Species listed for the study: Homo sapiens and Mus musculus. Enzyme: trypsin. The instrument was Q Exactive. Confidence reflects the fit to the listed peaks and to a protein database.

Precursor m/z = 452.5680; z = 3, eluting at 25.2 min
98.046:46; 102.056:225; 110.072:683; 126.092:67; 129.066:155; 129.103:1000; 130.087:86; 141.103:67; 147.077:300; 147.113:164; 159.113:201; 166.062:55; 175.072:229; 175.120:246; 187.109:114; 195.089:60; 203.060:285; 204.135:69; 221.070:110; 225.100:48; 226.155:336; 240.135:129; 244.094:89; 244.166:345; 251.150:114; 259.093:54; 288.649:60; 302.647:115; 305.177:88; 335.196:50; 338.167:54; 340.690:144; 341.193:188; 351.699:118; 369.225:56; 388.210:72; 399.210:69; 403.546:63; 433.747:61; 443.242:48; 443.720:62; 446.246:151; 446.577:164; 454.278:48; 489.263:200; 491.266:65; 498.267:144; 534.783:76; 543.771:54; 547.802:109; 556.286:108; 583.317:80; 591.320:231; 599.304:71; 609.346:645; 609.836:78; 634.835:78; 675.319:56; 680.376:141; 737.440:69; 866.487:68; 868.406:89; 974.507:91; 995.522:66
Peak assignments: 175.120 -> y1+; 399.210 -> y3+; 609.346 -> y5+; 305.177 -> y5++; 737.440 -> y6+; 369.225 -> y6++; 866.487 -> y7+; 433.747 -> y7++; 995.522 -> y8+; 498.267 -> y8++; 547.802 -> y9++; 591.320 -> y10++; 634.835 -> y11++; 175.072 -> b2+; 489.263 -> y8-H2O++; 244.094 -> b3-H2O+; 147.077 -> a2+; 102.056 -> immonium E; 110.072 -> immonium H
Assignment: SSSVEEKPLSHR
Probability correct: 99%
Modified residues: none; Chemical formula: C56H94N18O21; Theoretical neutral mass: 1354.6841 Da; Mass error: -1.4 ppm; Share of listed intensity explained: 39%; Bonds covered: 9 of 11; Protein: Serine/threonine-protein phosphatase 2A regulatory subunit B'' subunit alpha (PPP2R3A, Q06190); Taxon: Homo sapiens; Observed mass: 1354.682 Da; Residues whose order the peaks leave open: P8-L9, S10-H11